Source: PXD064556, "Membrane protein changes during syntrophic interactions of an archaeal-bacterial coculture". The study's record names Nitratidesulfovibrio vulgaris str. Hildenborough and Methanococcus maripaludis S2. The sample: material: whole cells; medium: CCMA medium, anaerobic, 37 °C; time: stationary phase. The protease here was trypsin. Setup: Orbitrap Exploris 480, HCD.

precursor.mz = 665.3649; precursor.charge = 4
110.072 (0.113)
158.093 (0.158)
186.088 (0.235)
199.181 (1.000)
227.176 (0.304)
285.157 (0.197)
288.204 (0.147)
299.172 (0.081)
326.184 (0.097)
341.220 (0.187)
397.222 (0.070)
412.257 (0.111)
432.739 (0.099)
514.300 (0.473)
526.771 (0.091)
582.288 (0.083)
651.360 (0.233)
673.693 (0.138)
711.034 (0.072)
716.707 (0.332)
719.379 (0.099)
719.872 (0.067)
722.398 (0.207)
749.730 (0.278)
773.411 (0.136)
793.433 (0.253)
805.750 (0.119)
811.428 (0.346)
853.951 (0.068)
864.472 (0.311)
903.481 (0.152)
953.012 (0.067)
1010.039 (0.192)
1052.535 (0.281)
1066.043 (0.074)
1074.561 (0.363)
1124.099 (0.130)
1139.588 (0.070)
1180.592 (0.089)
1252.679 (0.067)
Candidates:
1. LINAVENVVREQLQGMAAAHPELR (0.99)
Mods: none; Monoisotopic mass: 2657.4072 Da; Error: +8.8 ppm; Cleavages seen: 16 of 23; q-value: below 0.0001; From protein: phosphoenolpyruvate--glycerone phosphotransferase (DVU_0979, Q72DF0); Protein positions: 4-27; Organism: Nitratidesulfovibrio vulgaris; Residues whose order the peaks leave open: R10-L13, G15-M16, P21-E22, L23-R24
Explained peaks:
m/z 199.181: a2
m/z 514.300: y4
m/z 1074.561: y19^2
m/z 811.428: y22^3
m/z 716.707: y19^3
m/z 864.472: y8
m/z 227.176: b2
m/z 1052.535: y10
m/z 749.730: y20^3
m/z 793.433: y7
m/z 186.088: int NA
m/z 651.360: y5
m/z 722.398: y6
m/z 285.157: int NAV
m/z 1010.039: y18^2
m/z 341.220: b3
m/z 158.093: y1-NH3
m/z 903.481: y16^2
m/z 288.204: y2
m/z 673.693: y18^3
m/z 773.411: y21^3
m/z 1124.099: y20^2
m/z 110.072: imm H
m/z 412.257: b4
m/z 432.739: y8^2
m/z 326.184: y5^2
m/z 526.771: y10^2
m/z 1180.592: y11
m/z 582.288: y11-NH3^2
m/z 299.172: int INA
m/z 1066.043: y19-NH3^2
m/z 397.222: y7^2
m/z 853.951: y15^2
m/z 953.012: y17^2